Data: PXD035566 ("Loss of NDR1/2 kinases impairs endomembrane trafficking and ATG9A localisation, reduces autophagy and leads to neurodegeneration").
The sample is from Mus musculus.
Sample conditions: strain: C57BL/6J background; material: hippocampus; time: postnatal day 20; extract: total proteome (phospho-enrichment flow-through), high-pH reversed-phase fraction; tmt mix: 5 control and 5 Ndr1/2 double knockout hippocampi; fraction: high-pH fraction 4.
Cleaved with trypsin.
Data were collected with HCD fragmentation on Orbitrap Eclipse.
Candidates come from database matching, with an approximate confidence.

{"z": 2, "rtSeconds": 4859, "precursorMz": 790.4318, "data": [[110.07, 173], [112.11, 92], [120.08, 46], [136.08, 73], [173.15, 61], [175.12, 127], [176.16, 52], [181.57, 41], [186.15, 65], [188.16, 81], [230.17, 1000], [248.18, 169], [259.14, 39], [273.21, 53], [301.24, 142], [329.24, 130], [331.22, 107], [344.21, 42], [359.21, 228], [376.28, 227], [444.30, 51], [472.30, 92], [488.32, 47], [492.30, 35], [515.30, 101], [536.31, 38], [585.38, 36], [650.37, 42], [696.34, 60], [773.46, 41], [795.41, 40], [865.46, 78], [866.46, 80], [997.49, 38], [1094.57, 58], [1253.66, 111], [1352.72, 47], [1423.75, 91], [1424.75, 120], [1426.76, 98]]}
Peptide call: (tmt)-EIIGEC(cam)IC(cam)K(tmt), 0.95
Modified residues: a TMT 6/10/11-plex tag on the N-terminus, carbamidomethylation on C6, carbamidomethylation on C8 and a TMT 6/10/11-plex tag on K9
Formula: C62[13C]8H120N14[15N]2O20S2
Calculated mass: 1578.8515 Da
Mass error: -1.6 ppm
Share of listed intensity explained: 42%
Bond coverage: 5 of 8
Organism: Mus musculus
Observed mass: 1578.849 Da
Order not shown by the fragments: G4-I7
Fragment matches: [(230.17, "tag ion"), (331.22, "a1"), (359.21, "b1"), (376.28, "y1"), (444.30, "a2"), (472.30, "b2"), (536.31, "y2"), (585.38, "b3")]